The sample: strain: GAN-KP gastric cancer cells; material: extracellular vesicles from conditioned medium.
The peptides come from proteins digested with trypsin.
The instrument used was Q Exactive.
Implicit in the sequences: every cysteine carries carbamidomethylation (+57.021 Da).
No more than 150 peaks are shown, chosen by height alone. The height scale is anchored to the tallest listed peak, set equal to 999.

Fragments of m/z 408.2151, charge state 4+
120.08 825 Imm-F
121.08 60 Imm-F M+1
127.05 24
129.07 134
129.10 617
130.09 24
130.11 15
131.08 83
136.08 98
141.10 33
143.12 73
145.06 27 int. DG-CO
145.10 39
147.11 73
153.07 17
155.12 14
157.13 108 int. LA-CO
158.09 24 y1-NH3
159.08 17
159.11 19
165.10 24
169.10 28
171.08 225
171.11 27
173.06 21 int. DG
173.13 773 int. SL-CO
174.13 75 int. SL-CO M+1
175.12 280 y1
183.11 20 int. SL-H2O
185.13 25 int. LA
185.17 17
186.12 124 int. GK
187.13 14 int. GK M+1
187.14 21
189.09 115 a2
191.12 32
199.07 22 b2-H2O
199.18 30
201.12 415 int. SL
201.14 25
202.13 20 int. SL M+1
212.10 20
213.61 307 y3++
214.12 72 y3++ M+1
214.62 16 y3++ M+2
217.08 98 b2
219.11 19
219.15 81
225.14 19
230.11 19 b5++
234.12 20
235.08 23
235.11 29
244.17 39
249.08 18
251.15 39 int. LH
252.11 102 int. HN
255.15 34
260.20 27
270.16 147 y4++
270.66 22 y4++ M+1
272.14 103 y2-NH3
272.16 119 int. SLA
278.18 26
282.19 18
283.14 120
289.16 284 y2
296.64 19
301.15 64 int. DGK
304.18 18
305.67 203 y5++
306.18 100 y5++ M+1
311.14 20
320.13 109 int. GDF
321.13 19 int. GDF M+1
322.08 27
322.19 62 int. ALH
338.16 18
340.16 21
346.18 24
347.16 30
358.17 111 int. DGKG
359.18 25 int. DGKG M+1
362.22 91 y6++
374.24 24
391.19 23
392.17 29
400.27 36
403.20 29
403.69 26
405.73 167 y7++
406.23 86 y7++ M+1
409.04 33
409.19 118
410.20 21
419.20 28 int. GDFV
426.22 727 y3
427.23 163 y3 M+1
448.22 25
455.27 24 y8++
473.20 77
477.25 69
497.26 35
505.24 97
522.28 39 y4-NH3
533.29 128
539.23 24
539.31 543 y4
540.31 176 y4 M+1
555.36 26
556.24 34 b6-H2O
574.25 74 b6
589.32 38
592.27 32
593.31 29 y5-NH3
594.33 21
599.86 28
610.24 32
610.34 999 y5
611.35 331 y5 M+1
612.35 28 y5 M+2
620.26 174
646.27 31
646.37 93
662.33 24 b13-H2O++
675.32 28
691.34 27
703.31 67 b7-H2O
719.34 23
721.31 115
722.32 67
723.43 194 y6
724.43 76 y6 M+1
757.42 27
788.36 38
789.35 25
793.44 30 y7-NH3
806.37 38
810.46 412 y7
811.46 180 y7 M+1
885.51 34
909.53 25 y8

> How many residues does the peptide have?
The peptide is 15 residues long.

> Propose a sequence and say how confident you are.
TDGKGDFVSLALHNR
Confidence: 0.99
Close rivals: -

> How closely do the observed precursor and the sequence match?
Calc. m/z 408.2140, error +2.6 ppm.

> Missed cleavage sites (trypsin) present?
1 missed: after K4.

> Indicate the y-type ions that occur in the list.
y1, y2, y3, y4, y5, y6, y7 and y8.